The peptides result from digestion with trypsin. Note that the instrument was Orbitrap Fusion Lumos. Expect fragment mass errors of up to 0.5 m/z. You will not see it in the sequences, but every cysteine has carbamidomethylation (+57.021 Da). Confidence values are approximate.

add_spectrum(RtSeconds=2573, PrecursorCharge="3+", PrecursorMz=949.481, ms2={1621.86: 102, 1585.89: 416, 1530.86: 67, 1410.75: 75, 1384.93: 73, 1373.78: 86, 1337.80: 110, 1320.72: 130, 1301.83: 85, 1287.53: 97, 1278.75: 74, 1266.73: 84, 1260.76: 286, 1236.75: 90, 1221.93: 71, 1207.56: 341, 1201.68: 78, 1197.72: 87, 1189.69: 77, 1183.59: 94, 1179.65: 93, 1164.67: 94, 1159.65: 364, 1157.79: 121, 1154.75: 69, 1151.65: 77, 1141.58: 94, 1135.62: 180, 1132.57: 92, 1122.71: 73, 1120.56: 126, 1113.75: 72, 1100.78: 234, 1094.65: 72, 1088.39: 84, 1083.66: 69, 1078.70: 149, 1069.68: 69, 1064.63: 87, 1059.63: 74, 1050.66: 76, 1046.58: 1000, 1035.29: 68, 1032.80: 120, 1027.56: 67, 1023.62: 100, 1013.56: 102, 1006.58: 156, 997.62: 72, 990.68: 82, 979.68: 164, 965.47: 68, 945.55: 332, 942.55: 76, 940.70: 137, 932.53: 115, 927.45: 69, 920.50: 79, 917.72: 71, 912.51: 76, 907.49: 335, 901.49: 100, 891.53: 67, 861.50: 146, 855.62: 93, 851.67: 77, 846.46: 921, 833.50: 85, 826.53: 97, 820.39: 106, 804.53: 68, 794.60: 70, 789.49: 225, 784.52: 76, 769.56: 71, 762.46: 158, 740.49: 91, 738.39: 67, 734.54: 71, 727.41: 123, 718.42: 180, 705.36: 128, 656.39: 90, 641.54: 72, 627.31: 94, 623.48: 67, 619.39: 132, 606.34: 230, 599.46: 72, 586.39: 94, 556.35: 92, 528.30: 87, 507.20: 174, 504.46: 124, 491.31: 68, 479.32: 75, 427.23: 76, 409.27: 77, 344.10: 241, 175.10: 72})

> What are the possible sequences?
DLDYVVGVAEAEPDLTITVGAVDTLDR (prob. 99%)

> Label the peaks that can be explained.
- y1, 175.10
- b3, 344.10
- y4, 504.46
- b4, 507.20
- b5, 606.34
- y5, 619.39
- b6, 705.36
- y6, 718.42
- b7, 762.46
- y15-H2O²⁺, 784.52
- y7, 789.49
- a8, 833.50
- y8, 846.46
- b8, 861.50
- y9-H2O, 927.45
- b9, 932.53
- b18-H2O²⁺, 942.55
- y9, 945.55
- y10, 1046.58
- b11, 1132.57
- y11-H2O, 1141.58
- y11, 1159.65
- y12, 1260.76
- y13, 1373.78
- y15, 1585.89

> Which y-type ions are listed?
y1, y4, y5, y6, y7, y8, y9, y10, y11, y12, y13 and y15.

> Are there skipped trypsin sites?
Count: 0.

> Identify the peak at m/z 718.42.
m/z 718.42 is identified as y6, representing the last 6 residues (VDTLDR), charge 1+.

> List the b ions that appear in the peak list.
b3, b4, b5, b6, b7, b8, b9 and b11.